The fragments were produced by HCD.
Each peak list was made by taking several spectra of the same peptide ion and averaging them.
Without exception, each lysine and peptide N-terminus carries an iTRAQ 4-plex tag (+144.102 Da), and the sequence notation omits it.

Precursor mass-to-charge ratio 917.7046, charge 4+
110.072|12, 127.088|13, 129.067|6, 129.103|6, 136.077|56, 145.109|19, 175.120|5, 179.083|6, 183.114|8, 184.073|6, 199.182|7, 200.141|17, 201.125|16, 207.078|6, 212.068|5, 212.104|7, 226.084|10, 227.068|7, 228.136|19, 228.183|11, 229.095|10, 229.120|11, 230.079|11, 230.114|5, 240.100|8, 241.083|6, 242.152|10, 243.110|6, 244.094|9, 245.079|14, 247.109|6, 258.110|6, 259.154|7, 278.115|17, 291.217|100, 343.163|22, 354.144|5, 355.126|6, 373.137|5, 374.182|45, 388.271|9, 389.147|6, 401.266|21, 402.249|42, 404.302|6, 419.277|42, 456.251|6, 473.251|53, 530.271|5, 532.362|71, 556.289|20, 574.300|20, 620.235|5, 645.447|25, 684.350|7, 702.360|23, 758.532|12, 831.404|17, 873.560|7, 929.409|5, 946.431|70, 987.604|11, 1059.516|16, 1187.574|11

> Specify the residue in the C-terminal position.
K (lysine).

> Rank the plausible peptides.
NDVTQEDIQYNIDENNFEQNLNDLIIQK (high)

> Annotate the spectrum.
291.22 is y1 | 419.28 is y2 | 532.36 is y3 | 645.45 is y4 | 758.53 is y5 | 873.56 is y6 | 987.60 is y7 | 259.15 is b1 | 374.18 is b2 | 473.25 is b3 | 574.30 is b4 | 702.36 is b5 | 831.40 is b6 | 946.43 is b7 | 1059.52 is b8 | 1187.57 is b9 | 401.27 is y2-18 | 402.25 is y2-17 | 556.29 is b4-18 | 684.35 is b5-18 | 929.41 is b7-17 | 183.11 is int VT-18 | 200.14 is int NI-28 | 201.13 is int VT | 212.10 is int TQ-18 | 226.08 is int EN-18 | 227.07 is int ED-18 | 228.14 is int NI | 229.10 is int NN | 229.12 is int DI | 230.08 is int ND | 230.11 is int TQ | 240.10 is int QE-18 | 242.15 is int IQ | 243.11 is int QN | 244.09 is int EN | 245.08 is int ED | 258.11 is int QE | 278.12 is int YN | 343.16 is int NID | 355.13 is int QED-18 | 373.14 is int QED | 456.25 is int LNDL | 136.08 is immonium Y | 145.11 is whole tag

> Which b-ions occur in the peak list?
b1, b2, b3, b4, b5, b6, b7, b8 and b9.